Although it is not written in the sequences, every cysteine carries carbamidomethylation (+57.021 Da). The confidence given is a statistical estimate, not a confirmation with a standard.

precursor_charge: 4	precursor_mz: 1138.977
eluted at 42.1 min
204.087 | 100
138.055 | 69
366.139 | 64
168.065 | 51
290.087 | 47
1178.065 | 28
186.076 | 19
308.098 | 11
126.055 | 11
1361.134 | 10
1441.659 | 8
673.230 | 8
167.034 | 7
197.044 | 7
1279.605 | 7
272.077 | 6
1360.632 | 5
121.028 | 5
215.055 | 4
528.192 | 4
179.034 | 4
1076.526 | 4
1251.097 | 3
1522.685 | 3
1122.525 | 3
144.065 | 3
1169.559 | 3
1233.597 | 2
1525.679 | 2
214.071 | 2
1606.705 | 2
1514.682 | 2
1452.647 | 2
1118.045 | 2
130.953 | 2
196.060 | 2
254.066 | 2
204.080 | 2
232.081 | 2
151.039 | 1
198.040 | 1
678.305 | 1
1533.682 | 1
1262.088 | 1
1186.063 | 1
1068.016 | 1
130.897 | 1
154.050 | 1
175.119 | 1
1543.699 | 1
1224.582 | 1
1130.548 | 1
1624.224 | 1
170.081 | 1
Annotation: no ion series assigned
Sequence: none found
Neutral mass: 4551.879 Da

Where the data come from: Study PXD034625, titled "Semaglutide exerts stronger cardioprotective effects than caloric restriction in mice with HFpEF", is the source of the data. Organism: Mus musculus. The sample: material: blood plasma. Enzyme: trypsin. Fragmented using HCD.